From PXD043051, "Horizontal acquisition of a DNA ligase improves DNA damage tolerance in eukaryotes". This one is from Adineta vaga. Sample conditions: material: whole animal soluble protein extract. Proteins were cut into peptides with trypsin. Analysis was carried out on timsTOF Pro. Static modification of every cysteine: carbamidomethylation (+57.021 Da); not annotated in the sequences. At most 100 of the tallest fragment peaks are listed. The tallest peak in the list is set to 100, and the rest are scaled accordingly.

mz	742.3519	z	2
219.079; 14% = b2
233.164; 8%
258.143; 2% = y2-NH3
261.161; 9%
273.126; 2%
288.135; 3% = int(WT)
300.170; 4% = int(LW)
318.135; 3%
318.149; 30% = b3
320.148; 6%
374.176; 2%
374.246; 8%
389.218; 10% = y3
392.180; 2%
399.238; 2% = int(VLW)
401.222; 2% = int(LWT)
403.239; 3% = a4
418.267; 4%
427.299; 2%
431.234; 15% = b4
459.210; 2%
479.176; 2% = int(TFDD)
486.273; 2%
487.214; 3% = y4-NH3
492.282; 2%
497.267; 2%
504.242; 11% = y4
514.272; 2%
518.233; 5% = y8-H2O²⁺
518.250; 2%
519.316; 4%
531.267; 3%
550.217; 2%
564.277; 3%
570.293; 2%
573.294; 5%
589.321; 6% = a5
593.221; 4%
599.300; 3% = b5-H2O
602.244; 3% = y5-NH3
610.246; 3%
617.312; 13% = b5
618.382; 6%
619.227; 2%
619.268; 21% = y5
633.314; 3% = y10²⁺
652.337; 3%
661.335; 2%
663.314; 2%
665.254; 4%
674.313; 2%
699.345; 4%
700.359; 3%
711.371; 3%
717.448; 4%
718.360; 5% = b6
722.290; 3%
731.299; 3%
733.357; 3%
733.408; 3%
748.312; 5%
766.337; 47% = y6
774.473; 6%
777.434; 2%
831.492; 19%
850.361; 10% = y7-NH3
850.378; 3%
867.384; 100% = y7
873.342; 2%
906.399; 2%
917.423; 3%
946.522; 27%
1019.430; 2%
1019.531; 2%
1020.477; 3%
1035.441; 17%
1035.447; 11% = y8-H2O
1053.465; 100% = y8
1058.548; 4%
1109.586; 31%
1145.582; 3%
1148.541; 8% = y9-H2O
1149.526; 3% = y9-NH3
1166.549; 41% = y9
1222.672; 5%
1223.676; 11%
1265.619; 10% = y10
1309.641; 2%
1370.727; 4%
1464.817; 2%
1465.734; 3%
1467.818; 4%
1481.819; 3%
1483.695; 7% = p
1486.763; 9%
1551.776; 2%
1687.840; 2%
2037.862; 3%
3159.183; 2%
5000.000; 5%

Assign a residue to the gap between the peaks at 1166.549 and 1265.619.
The step is 99.070; valine (V) has residue mass 99.068 and matches it.

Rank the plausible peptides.
#1 SMVLWTFDDNQK (very high, 99%)

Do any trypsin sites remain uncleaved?
Missed cleavages: none.

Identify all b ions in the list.
b2, b3, b4, b5 and b6.